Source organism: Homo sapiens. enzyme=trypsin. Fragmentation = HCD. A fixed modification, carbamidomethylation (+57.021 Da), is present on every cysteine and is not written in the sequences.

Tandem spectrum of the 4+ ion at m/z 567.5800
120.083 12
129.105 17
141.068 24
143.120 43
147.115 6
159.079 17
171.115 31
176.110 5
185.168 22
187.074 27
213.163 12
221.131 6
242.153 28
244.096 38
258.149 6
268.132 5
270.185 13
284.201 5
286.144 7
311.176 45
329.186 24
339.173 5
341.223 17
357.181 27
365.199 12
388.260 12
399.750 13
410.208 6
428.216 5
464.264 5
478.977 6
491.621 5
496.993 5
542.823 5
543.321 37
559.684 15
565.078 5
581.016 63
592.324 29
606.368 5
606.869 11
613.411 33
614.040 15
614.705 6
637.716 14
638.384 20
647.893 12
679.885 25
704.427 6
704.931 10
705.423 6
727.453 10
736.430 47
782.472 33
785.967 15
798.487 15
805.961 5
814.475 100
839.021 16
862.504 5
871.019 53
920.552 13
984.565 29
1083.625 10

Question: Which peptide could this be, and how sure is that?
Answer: ADGLAVIGVLM(ox)KVGEANPKLQK
P(correct): 0.99

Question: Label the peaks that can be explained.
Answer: 147.12: y1, 388.26: y3, 613.41: y5, 727.45: y6, 798.49: y7, 399.75: y7^2, 984.57: y9, 1083.63: y10, 606.37: y11^2, 679.89: y12^2, 736.43: y13^2, 785.97: y14^2, 814.48: y15^2, 543.32: y15^3, 871.02: y16^2, 581.02: y16^3, 920.55: y17^2, 614.04: y17^3, 637.72: y18^3, 187.07: b2, 244.10: b3, 357.18: b4, 428.22: b5, 129.11: y1-H2O, 258.15: y2-NH3, 704.43: y13-CH4SO^2, 782.47: y15-CH4SO^2, 805.96: y15-NH3^2, 839.02: y16-CH4SO^2, 862.50: y16-NH3^2, 339.17: b4-H2O, 410.21: b5-H2O, 159.08: a2, 329.19: a4, 143.12: int(GL-CO), 171.12: int(GL), 185.17: int(VI-CO), 213.16: int(VI), 242.15: int(LQ), 270.19: int(VIG), 284.20: int(LAV), 286.14: int(DGL), 341.22: int(GLAV)